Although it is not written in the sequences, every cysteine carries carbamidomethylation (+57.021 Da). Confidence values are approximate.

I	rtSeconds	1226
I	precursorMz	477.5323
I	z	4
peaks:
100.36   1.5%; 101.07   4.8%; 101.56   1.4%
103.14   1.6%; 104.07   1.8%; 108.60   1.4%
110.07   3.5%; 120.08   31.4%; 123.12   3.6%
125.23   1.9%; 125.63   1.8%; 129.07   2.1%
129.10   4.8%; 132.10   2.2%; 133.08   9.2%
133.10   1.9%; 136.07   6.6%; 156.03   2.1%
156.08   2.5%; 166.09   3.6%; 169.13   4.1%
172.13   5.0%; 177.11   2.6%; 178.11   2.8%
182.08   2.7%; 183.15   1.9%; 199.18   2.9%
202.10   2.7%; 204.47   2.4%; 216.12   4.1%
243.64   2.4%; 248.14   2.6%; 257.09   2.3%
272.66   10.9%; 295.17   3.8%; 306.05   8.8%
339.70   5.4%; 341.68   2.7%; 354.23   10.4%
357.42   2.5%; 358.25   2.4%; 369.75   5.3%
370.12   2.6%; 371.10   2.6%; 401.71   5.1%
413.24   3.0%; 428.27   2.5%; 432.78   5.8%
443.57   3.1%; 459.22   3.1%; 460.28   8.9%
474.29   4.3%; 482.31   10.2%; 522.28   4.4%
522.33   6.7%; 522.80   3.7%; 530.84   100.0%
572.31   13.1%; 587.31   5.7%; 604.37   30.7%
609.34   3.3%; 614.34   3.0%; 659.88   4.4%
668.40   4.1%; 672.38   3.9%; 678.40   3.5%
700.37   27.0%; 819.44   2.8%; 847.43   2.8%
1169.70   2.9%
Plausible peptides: {"SSRAGLQFPVGRIHRLL": "very likely, 90%"}
Modified residues: none | Precursor error: -0.6 ppm | Backbone bonds with an ion: 7 of 16 | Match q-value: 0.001 | Protein: Histone H2A type 1-A (H2AC1, Q96QV6) | Species: Homo sapiens | Neutral mass: 1906.100 Da
Matched peaks:
y1	132.10
y7++	432.78
y8++	482.31
y9++	530.84
y9+++	354.23
y10++	604.37
y11++	668.40
b5	459.22
b6	572.31
b7	700.37
b8	847.43
b10++	522.28
y9-NH3++	522.33
y11-NH3++	659.88
b7-H2O++	341.68
a7	672.38
a8	819.44
int AG	129.07
imm. Q	101.07
imm. H	110.07
imm. F	120.08

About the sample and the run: The sample is from Homo sapiens. Experimental condition: material: sperm; extract: acid-extracted protamines, gel bands of protamine 1 and 2. Peptides were generated by digestion with chymotrypsin. Note that the instrument was Orbitrap Fusion Lumos.